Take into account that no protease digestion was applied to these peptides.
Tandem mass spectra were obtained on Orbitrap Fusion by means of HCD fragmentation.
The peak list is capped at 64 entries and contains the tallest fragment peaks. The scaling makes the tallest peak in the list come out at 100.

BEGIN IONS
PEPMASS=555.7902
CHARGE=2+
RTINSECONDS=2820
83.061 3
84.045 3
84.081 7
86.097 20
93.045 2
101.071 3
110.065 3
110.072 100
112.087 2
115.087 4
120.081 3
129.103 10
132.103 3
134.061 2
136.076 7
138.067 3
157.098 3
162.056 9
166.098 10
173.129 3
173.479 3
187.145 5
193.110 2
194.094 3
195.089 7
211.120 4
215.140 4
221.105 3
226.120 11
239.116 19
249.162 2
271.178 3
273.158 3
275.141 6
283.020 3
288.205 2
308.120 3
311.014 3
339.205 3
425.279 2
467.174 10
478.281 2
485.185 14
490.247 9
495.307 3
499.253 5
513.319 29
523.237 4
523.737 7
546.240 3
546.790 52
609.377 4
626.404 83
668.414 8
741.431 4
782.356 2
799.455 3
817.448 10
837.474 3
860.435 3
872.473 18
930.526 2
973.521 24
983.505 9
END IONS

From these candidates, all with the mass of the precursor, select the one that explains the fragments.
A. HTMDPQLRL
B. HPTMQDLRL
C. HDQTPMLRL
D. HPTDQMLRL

Answer A: HTMDPQLRL. Totals of matched b and y ions: 9 for A, 4 for B, 4 for C and 4 for D.

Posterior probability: 0.99
Ion assignments: 132.103 is y1; 288.205 is y2; 626.404 is y5; 741.431 is y6; 872.473 is y7; 973.521 is y8; 239.116 is b2; 485.185 is b4; 490.247 is b8²⁺; 271.178 is y2-NH3; 609.377 is y5-NH3; 221.105 is b2-H2O; 467.174 is b4-H2O; 211.120 is a2; 546.790 is precursor-H2O²⁺; 226.120 is PQ internal; 339.205 is PQL internal; 495.307 is PQLR internal; 84.045 is imm. Q-NH3; 86.097 is imm. L/I; 101.071 is imm. Q; 110.072 is imm. H; 112.087 is imm. R-NH3